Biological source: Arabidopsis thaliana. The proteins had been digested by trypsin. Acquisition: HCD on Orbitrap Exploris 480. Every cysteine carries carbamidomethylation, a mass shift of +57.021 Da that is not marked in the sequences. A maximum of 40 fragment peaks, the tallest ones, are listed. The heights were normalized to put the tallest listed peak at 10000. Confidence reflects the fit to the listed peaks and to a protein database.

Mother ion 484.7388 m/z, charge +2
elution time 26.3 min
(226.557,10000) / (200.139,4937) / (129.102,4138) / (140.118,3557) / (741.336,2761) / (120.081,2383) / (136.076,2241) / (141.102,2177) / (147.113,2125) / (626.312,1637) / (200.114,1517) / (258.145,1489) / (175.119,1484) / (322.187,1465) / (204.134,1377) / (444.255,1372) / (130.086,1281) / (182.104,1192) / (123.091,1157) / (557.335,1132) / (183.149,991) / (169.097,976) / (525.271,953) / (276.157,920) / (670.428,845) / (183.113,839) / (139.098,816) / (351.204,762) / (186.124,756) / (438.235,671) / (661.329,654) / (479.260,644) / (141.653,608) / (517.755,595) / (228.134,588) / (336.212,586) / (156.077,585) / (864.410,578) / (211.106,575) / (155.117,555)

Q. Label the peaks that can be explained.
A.
147.113	y1
204.134	y2
351.204	y3
438.235	y4
525.271	y5
626.312	y6
741.336	y7
228.134	b2
129.102	y1-H2O
130.086	y1-NH3
186.124	y2-H2O
211.106	b2-NH3
200.139	a2
120.081	imm. F

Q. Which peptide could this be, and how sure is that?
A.
* NLDTSSFGK, probability 0.99

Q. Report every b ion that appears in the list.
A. b2.

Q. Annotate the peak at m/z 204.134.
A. m/z 204.134 is identified as y2, representing the last 2 residues (GK), charge 1+.